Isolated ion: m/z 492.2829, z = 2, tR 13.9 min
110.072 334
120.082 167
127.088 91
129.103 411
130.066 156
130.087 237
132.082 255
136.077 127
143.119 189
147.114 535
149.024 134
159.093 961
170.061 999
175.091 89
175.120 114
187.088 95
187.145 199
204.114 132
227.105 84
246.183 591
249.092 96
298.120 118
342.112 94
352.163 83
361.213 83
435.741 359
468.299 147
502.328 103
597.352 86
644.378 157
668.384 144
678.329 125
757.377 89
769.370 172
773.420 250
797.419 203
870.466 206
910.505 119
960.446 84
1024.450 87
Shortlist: {"LPEQVELR": "strong", "LPGQDNLVK": "very weak"}
The evidence is split between these peptides.
Calculated mass: 982.5447 Da | Error: +6.6 ppm | Share of listed intensity explained: 12% | Backbone bonds with an ion: 4 of 7 | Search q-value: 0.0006 | Source protein: Patatin-like phospholipase domain-containing protein 2 (PNPLA2, Q96AD5) | Protein's organism: Homo sapiens | Residues whose order the peaks leave open: Q4-L7
Ions assigned, assuming the first:
* 175.120 = y1
* 644.378 = y5
* 773.420 = y6
* 870.466 = y7
* 435.741 = y7²⁺

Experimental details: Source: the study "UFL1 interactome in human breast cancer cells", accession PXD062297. Source organism: Homo sapiens. Recorded for this sample: strain: MDA-MB-231; material: cells; genotype: stable expression of Flag-UFL1; treatment: MG132; anti-Flag pull-down of Flag-UFL1; time: 6 h MG132; extract: anti-Flag immunoprecipitate, in-gel tryptic digest. Proteins were proteolysed with trypsin. Which instrument and fragmentation? Q Exactive and HCD.